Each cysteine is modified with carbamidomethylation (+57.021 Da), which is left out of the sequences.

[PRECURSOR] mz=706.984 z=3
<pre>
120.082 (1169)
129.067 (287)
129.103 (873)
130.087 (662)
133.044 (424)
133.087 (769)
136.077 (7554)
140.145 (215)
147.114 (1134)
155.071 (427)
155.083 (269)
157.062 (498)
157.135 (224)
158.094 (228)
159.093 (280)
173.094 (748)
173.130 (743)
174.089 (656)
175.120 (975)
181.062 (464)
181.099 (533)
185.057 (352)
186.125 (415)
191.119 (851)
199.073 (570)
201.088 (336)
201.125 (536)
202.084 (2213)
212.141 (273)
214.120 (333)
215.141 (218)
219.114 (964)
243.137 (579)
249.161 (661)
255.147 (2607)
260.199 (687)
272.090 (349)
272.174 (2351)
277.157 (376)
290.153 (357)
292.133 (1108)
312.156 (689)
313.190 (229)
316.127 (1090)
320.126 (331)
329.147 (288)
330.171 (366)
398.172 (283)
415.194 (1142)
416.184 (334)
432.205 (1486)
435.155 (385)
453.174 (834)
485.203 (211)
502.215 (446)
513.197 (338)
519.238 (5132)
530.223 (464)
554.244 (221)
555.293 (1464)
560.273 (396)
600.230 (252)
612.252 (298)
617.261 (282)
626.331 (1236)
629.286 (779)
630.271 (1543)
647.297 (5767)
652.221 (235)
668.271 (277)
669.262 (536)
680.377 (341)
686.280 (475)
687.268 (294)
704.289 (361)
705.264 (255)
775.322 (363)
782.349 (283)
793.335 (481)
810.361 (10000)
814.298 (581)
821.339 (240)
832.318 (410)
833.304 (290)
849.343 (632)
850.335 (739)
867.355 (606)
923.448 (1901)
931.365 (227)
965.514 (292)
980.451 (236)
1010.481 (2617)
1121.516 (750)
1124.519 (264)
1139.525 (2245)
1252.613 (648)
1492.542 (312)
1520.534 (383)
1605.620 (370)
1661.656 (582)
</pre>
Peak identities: 175.12 y1, 272.17 y2, 432.21 y3, 519.24 y4, 647.30 y5, 810.36 y6, 923.45 y7, 1010.48 y8, 1139.53 y9, 1252.61 y10, 202.08 b2, 316.13 b3, 415.19 b4, 530.22 b5, 617.26 b6, 704.29 b7, 867.36 b8, 158.09 y1-NH3, 255.15 y2-NH3, 502.22 y4-NH3, 629.29 y5-H2O, 630.27 y5-NH3, 793.34 y6-NH3, 1121.52 y9-H2O, 185.06 b2-NH3, 398.17 b4-NH3, 513.20 b5-NH3, 600.23 b6-NH3, 686.28 b7-H2O, 687.27 b7-NH3, 849.34 b8-H2O, 850.34 b8-NH3, 174.09 a2, 173.13 SL-CO internal, 186.13 NV-CO internal, 201.13 SL internal, 214.12 NV internal, 215.14 LE-CO internal, 243.14 LE internal, 249.16 YL-CO internal, 277.16 YL internal, 292.13 YQ internal, 312.16 LES-H2O internal, 329.15 NVD internal, 330.17 LES internal, 133.04 C(cam) immonium, 136.08 Y immonium
Proposed peptide: NSNVDSSYLESLYQSCPR, 0.99
Modified residues: only the fixed ones | Elemental formula: C88H135N25O34S | Bonds covered: 16 of 17 | Taxon: Homo sapiens | Measured neutral mass: 2117.930 Da | Order not fixed by the main ion series: N1-S2

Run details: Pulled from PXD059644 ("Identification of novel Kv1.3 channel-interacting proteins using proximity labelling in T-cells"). The sample is from Homo sapiens. Proximity-labelling proteomics to find proteins interacting with the Kv1.3 potassium channel in Jurkat T cells. TurboID was fused to the N or C terminus of Kv1.3, or to a C-terminal fusion lacking the PDZ-binding motif, and stably expressed. Biotinylated proteins (streptavidin pull-down) and whole-cell proteomes were compared with untransduced control cells (n=3 per group). The protease here was trypsin. Mass spectrometer used: Q Exactive. These are deconvoluted peaks, so an ion of higher charge, the precursor included, can appear at its 1+ m/z.